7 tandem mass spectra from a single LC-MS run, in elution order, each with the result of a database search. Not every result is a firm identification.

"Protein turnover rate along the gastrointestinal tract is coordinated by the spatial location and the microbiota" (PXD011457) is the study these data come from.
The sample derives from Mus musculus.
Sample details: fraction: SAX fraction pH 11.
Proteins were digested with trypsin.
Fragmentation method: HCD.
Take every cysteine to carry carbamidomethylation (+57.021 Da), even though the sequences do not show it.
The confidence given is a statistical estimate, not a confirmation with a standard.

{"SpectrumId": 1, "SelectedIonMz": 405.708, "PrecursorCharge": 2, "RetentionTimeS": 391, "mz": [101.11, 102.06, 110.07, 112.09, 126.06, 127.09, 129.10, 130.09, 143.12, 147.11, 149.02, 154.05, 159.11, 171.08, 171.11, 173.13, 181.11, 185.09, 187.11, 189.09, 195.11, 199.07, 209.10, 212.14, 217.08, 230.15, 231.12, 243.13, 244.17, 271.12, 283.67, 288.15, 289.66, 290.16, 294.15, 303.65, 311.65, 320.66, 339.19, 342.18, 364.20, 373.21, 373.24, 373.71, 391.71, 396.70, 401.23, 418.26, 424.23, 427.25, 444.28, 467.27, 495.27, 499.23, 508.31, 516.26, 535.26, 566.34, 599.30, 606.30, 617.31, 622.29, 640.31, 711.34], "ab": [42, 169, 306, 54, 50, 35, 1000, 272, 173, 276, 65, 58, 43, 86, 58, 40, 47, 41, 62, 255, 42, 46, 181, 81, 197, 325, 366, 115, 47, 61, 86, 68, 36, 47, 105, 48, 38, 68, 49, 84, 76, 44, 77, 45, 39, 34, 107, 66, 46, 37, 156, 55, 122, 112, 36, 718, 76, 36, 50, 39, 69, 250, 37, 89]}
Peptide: unidentified

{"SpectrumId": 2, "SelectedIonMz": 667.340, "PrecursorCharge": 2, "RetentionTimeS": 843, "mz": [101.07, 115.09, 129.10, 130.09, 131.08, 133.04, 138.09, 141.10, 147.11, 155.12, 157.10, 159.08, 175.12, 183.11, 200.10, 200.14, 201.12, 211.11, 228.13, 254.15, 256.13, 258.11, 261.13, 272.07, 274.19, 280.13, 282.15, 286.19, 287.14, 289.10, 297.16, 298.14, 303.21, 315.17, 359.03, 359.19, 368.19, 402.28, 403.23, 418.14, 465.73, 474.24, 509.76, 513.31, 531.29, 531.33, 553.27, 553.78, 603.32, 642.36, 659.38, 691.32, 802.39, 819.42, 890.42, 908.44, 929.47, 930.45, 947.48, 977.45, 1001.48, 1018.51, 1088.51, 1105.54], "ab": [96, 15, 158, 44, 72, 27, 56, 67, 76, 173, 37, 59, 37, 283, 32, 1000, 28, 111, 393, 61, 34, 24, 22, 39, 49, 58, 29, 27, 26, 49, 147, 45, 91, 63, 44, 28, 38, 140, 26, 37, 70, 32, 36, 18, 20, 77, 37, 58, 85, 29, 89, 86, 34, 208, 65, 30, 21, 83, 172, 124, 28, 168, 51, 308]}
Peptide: not identified
Seems to contain ions of: NLSAQCQEVRK, 2+, precursor 666.84. Ions: y1 147.11, b2 228.13, y2 303.21, b3 315.17, y3 402.28, y4 531.33, y5 659.38, y6 819.42, y7 947.48, y8 1018.51, y9 1105.54

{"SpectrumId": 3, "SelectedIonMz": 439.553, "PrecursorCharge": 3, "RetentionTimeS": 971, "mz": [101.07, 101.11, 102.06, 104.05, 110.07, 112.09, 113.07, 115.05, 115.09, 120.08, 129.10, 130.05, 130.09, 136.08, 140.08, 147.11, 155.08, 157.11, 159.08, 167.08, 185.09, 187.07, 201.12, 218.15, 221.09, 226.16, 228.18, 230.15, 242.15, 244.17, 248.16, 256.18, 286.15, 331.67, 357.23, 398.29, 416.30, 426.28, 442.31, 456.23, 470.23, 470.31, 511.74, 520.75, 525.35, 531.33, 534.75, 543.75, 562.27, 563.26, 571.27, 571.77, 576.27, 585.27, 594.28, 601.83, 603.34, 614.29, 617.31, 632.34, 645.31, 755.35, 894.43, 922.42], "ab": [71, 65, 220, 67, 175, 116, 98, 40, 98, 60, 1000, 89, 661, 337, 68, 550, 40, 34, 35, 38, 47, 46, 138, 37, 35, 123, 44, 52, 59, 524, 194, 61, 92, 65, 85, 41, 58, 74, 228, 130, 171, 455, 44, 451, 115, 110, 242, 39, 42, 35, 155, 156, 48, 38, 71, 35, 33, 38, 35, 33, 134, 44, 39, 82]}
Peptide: unidentified

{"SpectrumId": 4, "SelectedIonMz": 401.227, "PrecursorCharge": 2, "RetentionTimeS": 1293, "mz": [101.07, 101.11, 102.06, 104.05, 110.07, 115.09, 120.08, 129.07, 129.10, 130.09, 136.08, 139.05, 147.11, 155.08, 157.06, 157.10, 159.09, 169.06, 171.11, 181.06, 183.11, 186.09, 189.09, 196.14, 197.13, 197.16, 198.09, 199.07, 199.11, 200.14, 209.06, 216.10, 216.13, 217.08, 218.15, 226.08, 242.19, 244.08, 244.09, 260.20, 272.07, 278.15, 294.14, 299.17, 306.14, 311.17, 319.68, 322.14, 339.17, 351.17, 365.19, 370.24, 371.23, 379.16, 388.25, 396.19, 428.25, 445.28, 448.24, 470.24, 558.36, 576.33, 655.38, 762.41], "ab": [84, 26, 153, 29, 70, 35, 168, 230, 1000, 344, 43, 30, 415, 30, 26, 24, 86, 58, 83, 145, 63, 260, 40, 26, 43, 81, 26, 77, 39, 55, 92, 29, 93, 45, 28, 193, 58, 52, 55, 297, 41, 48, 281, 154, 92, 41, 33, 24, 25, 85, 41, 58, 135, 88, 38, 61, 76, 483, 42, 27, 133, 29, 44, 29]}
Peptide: ENLGQLK, 95%
Ion assignments:
y1-18 129.10
y4 445.28
y1 147.11
y1-17 130.09
y2 260.20
b2-18 226.08
int(LGQ) 299.17
a1 102.06
y3-17 371.23
y5 558.36
imm(Q) 101.07
y4-17 428.25
b4-18 396.19
y2-18 242.19
y3-18 370.24
b2 244.09
y6-17 655.38
y3 388.25
a2 216.10
imm(K) 101.11
b3-18 339.17

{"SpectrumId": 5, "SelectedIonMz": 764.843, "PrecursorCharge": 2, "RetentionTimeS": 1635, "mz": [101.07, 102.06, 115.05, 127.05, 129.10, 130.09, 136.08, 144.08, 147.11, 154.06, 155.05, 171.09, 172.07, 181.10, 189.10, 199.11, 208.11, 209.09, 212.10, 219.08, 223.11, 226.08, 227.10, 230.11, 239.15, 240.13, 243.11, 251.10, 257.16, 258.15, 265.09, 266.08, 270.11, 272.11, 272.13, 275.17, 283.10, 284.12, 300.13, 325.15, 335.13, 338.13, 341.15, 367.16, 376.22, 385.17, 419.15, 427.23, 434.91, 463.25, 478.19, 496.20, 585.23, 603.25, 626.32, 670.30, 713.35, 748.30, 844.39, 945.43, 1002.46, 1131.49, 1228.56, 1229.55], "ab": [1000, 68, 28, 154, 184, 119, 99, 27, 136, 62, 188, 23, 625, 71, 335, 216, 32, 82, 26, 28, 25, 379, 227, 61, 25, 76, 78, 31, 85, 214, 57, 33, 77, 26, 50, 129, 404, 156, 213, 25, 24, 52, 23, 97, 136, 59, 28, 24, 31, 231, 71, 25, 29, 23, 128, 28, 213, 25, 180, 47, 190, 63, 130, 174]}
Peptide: unknown
Seems to contain ions of: GNQPEGTMSYSTQK, 2+, precursor 764.34. Ions: y1 147.11, b2 172.07, y2 275.17, b3 300.13, y3 376.22, y4 463.25, y5 626.32, y6 713.35, y7 844.39, y9 1002.46, y10 1131.49, y11 1228.56

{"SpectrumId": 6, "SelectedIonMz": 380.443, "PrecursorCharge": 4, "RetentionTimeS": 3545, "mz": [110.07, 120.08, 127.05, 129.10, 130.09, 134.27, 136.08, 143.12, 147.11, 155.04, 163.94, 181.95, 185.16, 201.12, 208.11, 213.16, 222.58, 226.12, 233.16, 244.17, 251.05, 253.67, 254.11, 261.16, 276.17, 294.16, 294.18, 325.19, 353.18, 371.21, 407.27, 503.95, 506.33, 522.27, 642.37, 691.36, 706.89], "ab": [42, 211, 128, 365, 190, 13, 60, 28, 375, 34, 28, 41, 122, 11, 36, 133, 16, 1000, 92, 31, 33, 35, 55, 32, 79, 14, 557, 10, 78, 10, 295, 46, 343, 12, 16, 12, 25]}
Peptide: none found

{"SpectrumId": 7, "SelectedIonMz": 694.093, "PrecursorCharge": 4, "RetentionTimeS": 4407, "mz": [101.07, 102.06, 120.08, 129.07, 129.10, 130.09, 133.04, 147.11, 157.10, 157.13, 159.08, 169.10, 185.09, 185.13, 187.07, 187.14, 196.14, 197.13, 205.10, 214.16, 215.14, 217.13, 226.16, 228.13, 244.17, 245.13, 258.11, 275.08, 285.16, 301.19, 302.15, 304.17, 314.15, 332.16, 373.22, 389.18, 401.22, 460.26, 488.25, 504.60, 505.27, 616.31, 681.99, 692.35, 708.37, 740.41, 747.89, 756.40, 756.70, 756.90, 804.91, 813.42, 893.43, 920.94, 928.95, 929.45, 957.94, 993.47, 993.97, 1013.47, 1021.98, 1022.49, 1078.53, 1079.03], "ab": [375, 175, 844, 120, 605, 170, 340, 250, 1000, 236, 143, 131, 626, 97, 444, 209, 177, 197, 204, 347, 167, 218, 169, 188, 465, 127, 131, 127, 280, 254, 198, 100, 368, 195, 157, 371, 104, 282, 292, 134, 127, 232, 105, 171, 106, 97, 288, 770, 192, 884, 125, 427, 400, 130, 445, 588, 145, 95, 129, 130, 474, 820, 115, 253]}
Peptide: no confident match